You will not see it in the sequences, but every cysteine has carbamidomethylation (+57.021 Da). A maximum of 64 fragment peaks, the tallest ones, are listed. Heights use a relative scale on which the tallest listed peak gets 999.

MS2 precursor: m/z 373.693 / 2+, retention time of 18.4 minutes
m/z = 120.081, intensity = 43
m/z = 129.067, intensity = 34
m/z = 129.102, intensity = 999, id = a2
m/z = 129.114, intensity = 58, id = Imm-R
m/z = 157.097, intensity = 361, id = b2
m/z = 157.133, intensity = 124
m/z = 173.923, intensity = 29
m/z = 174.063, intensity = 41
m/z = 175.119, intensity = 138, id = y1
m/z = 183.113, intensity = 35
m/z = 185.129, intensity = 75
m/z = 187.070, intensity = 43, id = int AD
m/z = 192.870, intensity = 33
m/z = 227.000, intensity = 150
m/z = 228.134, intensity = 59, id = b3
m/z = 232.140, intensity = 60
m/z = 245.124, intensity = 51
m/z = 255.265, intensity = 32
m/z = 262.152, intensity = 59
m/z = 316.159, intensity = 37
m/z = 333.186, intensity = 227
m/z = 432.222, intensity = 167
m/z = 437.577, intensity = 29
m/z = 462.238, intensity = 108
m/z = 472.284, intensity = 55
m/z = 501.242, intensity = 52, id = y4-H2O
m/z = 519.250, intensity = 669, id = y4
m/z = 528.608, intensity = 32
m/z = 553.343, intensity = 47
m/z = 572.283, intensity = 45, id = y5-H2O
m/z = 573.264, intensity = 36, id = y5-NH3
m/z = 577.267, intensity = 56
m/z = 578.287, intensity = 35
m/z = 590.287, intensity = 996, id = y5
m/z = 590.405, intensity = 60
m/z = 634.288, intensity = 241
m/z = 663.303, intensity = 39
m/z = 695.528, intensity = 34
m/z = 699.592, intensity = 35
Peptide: GVADQTR
Probability: 60%
Measured neutral mass: 745.371 Da

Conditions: Derived from Homo sapiens. The sample: treatment: bait: KAT6A-P300 fusion. The proteins were cleaved with trypsin. Setup: Orbitrap Exploris 480, HCD.